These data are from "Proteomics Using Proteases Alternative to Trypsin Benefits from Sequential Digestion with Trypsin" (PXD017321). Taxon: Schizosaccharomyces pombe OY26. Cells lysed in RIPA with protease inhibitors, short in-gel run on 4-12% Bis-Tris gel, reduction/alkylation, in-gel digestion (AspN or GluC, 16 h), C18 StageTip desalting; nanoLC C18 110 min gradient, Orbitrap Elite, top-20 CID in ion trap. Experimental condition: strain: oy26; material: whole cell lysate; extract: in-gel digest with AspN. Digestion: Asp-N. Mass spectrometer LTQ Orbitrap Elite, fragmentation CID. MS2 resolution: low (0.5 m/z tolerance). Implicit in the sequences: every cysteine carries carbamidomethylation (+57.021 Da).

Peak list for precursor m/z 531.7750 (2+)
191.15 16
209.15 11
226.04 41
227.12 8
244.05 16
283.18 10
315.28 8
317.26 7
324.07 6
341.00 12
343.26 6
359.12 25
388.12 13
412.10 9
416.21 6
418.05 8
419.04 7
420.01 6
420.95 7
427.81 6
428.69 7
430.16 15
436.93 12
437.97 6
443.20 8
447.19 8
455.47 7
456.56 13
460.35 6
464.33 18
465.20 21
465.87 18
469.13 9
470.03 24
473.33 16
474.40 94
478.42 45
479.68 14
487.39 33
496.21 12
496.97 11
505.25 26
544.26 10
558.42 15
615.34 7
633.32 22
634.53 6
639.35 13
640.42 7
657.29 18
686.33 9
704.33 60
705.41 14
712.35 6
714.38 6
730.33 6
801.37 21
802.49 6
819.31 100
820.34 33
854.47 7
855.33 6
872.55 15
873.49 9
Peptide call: DKDAKVGSATA (near certain)
PTMs: none | Matched intensity: 61% | Cleavages seen: 10 of 10 | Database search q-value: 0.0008 | Protein match: Phosphoglycerate kinase (pgk1, O60101) | Protein's organism: Schizosaccharomyces pombe | Cleavage: one end was not made by the enzyme | Residues whose order the peaks leave open: none
Peaks accounted for: {"191.15": "y_2", "226.04": "b_2-H2O", "244.05": "b_2", "317.26": "y_7 2+", "359.12": "b_3", "388.12": "y_5-H2O", "412.10": "b_4-H2O", "430.16": "b_4", "474.40": "y_10 2+", "487.39": "b_10 2+", "505.25": "y_6", "615.34": "y_7-H2O", "633.32": "y_7", "639.35": "b_6-H2O", "657.29": "b_6", "686.33": "y_8-H2O or a_7", "704.33": "y_8", "705.41": "y_8 13C", "714.38": "b_7", "801.37": "b_8", "802.49": "b_8 13C", "819.31": "y_9", "820.34": "y_9 13C", "854.47": "b_9-H2O", "872.55": "b_9", "873.49": "b_9 13C"}